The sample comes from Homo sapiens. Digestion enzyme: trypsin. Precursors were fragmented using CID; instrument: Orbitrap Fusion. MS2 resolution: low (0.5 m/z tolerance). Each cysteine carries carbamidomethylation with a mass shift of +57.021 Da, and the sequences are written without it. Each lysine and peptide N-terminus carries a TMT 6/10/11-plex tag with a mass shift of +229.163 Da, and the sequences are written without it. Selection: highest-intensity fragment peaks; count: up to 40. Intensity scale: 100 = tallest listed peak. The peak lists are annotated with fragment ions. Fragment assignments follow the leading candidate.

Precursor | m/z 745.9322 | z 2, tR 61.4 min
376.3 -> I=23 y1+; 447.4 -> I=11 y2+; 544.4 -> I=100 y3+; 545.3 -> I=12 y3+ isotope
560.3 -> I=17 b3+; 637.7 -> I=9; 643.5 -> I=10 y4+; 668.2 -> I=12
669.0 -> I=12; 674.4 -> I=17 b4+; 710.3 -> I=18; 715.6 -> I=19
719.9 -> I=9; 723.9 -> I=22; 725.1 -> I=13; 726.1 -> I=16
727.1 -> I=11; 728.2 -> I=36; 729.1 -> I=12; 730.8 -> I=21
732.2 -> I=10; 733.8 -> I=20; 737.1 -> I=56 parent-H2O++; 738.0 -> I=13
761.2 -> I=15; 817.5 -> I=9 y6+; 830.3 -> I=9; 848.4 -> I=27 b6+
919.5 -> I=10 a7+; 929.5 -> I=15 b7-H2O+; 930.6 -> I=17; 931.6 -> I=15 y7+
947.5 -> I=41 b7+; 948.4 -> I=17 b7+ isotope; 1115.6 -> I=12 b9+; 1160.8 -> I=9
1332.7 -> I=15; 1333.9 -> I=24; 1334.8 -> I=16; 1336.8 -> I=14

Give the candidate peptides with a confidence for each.
TQTNSSVPAK 99%

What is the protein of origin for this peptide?
Cyclic AMP-dependent transcription factor ATF-6 alpha (ATF6, P18850), residues 192 to 201.

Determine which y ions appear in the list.
y1, y2, y3, y4, y6 and y7.

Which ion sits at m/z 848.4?
m/z 848.4 is b6+: the first 6 residues (TQTNSS), charge 1+.

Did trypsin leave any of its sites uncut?
No missed sites.